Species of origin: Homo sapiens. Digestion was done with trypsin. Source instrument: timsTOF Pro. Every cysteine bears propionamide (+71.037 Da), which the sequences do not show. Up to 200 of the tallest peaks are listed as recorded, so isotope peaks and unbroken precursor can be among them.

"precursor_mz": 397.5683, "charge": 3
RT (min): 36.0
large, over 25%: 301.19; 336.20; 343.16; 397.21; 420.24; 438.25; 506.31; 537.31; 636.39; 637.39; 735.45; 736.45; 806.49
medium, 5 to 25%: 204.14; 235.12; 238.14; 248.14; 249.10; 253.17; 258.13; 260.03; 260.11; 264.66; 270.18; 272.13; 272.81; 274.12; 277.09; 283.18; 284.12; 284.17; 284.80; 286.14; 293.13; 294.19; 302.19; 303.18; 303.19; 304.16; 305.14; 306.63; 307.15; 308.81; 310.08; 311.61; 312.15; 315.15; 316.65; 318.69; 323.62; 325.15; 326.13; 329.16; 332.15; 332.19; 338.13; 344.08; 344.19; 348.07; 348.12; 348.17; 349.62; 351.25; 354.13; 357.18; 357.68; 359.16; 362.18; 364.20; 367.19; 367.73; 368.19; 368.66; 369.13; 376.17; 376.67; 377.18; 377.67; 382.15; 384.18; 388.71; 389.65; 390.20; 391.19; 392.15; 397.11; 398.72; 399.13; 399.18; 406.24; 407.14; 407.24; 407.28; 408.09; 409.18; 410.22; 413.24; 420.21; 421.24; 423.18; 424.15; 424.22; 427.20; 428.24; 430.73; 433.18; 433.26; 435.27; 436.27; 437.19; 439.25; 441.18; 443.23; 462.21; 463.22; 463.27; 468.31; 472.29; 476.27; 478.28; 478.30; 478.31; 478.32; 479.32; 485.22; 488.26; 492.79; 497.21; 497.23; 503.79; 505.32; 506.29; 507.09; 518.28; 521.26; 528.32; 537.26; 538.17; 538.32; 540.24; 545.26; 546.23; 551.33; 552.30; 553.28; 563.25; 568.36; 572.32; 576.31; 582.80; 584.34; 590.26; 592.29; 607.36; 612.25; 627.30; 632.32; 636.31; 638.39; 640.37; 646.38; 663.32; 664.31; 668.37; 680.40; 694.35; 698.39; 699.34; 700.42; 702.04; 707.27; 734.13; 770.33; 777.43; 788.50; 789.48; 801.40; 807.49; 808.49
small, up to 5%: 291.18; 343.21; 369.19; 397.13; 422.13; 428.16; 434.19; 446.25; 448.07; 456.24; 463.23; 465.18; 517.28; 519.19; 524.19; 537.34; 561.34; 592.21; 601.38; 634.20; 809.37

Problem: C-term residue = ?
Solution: Residue: lysine (K).

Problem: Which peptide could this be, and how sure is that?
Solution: LGDVAVVVHPGK (99%)

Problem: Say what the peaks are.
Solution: y2 +GK 204.14, y3 +P 301.19, y4 +H 438.25, y5 +V 537.31, y6 +V 636.39, y6^2 318.69, y7 +V 735.45, y8 +A 806.49, b3 +LGD 286.14, b5 +VA 456.24, y4-H2O 420.24, b4-H2O 367.19, GDV internal 272.13, VVH internal 336.20, GDVA internal 343.16, VVHP internal 433.26, y4-H2O 13C 421.24, y4 13C 439.25, y5 13C 538.32, y6 13C 637.39, y6 13C2 638.39, y7 13C 736.45, y8 13C 807.49, y8 13C2 808.49

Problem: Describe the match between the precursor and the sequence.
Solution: The expected m/z is 397.5679, making the error +1.0 ppm.

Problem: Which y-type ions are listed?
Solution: y2, y3, y4, y5, y6, y7 and y8.

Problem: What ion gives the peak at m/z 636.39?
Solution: It is y6 at m/z 636.39: the last 6 residues (VVHPGK), charge 1+.

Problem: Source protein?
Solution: Dihydropyrimidinase-related protein 5 (DPYSL5, Q9BPU6), residues 493 to 504.